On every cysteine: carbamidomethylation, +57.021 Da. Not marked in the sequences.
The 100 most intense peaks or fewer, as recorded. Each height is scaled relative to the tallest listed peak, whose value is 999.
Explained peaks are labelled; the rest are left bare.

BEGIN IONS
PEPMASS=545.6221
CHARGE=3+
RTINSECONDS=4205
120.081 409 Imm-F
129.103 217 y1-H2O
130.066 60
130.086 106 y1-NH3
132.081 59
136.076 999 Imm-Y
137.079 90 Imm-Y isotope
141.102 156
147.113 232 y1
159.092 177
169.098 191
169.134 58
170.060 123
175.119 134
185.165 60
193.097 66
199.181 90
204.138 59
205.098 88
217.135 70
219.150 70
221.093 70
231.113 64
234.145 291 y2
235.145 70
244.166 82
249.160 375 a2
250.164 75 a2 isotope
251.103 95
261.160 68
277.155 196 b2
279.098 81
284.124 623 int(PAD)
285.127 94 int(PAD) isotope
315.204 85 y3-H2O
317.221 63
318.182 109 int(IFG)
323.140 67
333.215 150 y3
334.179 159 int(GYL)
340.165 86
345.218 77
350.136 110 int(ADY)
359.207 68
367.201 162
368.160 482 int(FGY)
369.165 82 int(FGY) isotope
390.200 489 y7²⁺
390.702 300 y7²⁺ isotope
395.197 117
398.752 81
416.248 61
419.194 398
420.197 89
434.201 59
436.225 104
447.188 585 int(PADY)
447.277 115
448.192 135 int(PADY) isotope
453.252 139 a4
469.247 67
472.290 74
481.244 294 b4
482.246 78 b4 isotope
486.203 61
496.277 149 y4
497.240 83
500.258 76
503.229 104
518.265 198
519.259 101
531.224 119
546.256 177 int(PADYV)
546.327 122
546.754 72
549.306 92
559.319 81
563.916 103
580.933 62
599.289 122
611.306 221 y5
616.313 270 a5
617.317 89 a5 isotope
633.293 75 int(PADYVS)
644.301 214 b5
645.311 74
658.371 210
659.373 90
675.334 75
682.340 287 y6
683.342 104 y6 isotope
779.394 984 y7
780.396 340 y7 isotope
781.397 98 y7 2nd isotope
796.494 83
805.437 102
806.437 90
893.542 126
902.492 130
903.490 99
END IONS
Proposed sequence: YIFGYLVPADYVSK
Chance of being right: 99%
Other contenders: n/a
Modifications: none | Chemical formula: C81H115N15O21 | Precursor error: +3.2 ppm | Bond coverage: 10 of 13 | Observed mass: 1633.844 Da

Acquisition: Proteins were proteolysed with trypsin. These are HCD spectra.